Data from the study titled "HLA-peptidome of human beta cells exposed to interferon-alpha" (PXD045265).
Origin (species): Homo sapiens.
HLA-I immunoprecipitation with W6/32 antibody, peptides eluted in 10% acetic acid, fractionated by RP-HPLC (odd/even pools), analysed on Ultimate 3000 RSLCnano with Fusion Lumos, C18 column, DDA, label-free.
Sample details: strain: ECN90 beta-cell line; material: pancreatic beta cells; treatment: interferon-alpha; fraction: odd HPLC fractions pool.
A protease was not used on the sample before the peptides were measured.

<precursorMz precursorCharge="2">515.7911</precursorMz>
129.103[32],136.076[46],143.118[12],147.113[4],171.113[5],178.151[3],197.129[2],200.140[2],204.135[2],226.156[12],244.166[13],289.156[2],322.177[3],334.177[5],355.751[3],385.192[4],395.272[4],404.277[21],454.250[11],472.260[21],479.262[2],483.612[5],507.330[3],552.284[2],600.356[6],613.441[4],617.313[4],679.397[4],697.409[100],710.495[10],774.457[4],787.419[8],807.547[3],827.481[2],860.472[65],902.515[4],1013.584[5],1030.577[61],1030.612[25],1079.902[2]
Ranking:
1. GLYPKPMPK: very strong, 99%
Formula: C49H79N11O11S | Calculated monoisotopic mass: 1029.5681 Da | Precursor error: -0.5 ppm | Cleavages seen: 6 of 8 | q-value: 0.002 | From protein: tRNA-uridine aminocarboxypropyltransferase 2 (DTWD2, Q8NBA8) | Location: 273-281 | Residues the ladder does not order: G1-L2, P6-M7
Annotated peaks:
- y1-H2O, 129.103
- Imm-Y, 136.076
- a2, 143.118
- y1, 147.113
- b2, 171.113
- y2-H2O, 226.156
- y2, 244.166
- b3, 334.177
- y4-H2O, 454.250
- y4, 472.260
- y5, 600.356
- y6, 697.409
- b7, 787.419
- y7, 860.472
- prec, 1030.577